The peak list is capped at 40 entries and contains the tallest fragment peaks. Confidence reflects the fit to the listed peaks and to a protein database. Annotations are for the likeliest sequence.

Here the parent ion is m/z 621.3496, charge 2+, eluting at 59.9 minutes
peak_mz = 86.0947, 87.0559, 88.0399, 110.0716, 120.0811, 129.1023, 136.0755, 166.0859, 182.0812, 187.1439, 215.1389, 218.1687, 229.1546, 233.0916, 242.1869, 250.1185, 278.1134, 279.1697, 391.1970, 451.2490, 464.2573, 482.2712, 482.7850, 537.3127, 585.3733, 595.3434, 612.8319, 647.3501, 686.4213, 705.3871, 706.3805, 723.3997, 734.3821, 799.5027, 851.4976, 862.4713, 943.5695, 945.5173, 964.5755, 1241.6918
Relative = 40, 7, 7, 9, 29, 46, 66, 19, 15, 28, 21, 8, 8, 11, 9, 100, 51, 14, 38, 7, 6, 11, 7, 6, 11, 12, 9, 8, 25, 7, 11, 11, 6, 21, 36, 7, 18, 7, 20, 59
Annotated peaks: 166.0859 y1 +F, 279.1697 y2 +L, 595.3434 y5 +SKT, 723.3997 y6 +Q, 851.4976 y7 +K, 964.5755 y8 +L, 278.1134 b2 +NY, 391.1970 b3 +L, 647.3501 b5 +KQ, 734.3821 b6 +S, 862.4713 b7 +K, 705.3871 y6-H2O, 706.3805 y6-NH3, 945.5173 b8-H2O, 87.0559 a1, 250.1185 a2, 612.8319 p-NH3^2, 1241.6918 p, 187.1439 internal TL-CO, 215.1389 internal TL, 242.1869 internal LK, 86.0947 imm. L/I, 120.0811 imm. F, 136.0755 imm. Y
Candidate: NYLKQSKTLF
Assignment confidence: 99%
Other candidates: none found
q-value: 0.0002
Order not shown by the fragments: N1-Y2

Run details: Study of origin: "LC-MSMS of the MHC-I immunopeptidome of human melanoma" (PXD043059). Taxon: Homo sapiens. Experimental condition: extract: MHC class I immunoprecipitated peptides. Take into account that no protease digestion was applied to these peptides. Instrument for these spectra: orbitrap.